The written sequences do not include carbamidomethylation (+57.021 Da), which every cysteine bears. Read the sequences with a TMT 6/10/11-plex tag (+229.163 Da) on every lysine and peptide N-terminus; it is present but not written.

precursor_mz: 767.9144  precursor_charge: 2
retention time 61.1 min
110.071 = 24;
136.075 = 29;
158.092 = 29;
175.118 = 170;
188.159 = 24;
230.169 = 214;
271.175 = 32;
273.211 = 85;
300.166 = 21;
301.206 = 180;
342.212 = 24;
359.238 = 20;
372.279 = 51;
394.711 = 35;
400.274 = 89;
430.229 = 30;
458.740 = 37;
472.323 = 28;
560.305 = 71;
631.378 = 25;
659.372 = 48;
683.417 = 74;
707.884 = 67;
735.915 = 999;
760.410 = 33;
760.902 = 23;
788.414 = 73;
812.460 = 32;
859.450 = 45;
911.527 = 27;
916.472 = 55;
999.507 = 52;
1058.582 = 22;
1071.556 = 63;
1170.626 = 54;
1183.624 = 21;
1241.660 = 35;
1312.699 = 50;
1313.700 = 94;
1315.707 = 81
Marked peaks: 175.12 (y(1)+) | 359.24 (y(3)+) | 472.32 (y(4)+) | 301.21 (b(1)+) | 400.27 (b(2)+) | 560.31 (b(3)+) | 659.37 (b(4)+) | 788.41 (b(5)+) | 859.45 (b(6)+) | 916.47 (b(7)+) | 158.09 (y(1)-NH3+) | 271.18 (y(2)-NH3+) | 342.21 (y(3)-NH3+) | 683.42 (y(7)-CH4SO+) | 812.46 (y(8)-CH4SO+) | 911.53 (y(9)-CH4SO+) | 1071.56 (y(10)-CH4SO+) | 1170.63 (y(11)-CH4SO+) | 999.51 (b(8)-CH4SO+) | 1183.62 (b(10)-CH4SO+) | 273.21 (a(1)+) | 372.28 (a(2)+) | 631.38 (a(4)+) | 735.92 (precursor-CH4SO++) | 230.17 (intact tag)
Peptide call: AVCVEAGM(ox)IALR
Probability correct: 99%
Other possibilities: nothing close
Chemical formula: C62[13C]4H116N17[15N]O19S2 | Monoisotopic mass: 1533.8210 Da | Explained intensity: 81% | Bonds covered: 10 of 11 | Source protein: 26S proteasome regulatory subunit 6A (Psmc3, O88685) | Precursor neutral mass: 1533.814 Da | Order not fixed by the main ion series: A10-L11

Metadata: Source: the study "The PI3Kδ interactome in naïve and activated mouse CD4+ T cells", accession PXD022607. Sample species: Mus musculus. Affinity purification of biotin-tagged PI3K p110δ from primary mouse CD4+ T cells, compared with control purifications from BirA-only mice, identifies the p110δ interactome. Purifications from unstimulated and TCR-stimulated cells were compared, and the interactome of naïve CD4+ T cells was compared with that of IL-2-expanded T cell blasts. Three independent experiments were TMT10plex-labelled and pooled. The sample was digested using trypsin. Data were collected with HCD fragmentation on Q Exactive Plus.